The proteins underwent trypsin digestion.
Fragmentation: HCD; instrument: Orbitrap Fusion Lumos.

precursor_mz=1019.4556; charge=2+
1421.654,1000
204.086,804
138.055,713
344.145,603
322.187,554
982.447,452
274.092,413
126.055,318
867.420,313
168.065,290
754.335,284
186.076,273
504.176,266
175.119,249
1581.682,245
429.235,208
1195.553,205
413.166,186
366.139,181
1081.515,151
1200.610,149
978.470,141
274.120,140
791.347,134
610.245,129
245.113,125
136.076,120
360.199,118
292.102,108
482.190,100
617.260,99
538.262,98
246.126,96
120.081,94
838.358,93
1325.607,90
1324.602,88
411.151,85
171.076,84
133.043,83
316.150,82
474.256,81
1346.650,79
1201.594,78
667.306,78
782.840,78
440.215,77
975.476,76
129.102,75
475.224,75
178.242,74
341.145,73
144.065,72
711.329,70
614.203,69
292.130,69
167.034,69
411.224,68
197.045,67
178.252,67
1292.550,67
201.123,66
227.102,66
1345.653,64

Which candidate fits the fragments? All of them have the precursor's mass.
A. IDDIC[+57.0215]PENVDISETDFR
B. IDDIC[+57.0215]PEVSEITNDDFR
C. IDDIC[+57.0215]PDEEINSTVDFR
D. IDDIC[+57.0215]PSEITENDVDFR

Pick A, IDDIC[+57.0215]PENVDISETDFR.

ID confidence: 99%
Interpreted peaks: y1+ +R at 175.119 | y2+ +F at 322.187 | y4+ +TD at 538.262 | y5+ +E at 667.306 | y6+ +S at 754.335 | y7+ +I at 867.420 | y8+ +D at 982.447 | y9+ +V at 1081.515 | y10+ +N at 1195.553 | y11+ +E at 1324.602 | y12+ +P at 1421.654 | y12++ at 711.329 | y13+ +C[+57.0215] at 1581.682 | y13++ at 791.347 | b3+ +IDD at 344.145 | b5+ +IC[+57.0215] at 617.260 | a2+ at 201.123 | a3+ at 316.150 | PE internal at 227.102 | IC[+57.0215]-CO internal at 246.126 | IC[+57.0215] internal at 274.120 | PEN internal at 341.145 | PENV internal at 440.215 | DDIC[+57.0215] internal at 504.176 | immonium F at 120.081 | immonium C(cam) at 133.043 | y11+ isotope at 1325.607